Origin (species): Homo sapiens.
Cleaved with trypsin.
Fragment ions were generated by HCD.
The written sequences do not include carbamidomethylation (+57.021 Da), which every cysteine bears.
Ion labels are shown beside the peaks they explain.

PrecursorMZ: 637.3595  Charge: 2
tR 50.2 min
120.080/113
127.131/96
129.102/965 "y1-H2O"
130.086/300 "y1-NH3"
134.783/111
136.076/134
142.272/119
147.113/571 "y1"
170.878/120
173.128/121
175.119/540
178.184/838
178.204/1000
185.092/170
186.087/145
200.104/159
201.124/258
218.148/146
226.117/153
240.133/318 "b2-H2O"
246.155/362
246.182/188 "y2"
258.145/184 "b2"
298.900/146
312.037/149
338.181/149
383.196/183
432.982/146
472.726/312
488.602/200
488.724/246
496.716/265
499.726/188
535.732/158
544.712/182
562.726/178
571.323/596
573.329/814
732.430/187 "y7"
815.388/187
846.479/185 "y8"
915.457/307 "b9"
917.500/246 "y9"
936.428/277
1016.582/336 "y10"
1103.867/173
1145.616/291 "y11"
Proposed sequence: KEVANSTANLVK
Confidence in the match: very high, 99%
Mods: none; Formula: C54H96N16O19; Monoisotopic mass: 1272.7038 Da; Precursor error: +0.5 ppm; Explained intensity: 31%; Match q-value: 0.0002; Measured neutral mass: 1272.704 Da; Peptide ends: one end was not made by the enzyme; Residues the ladder does not order: S6-N9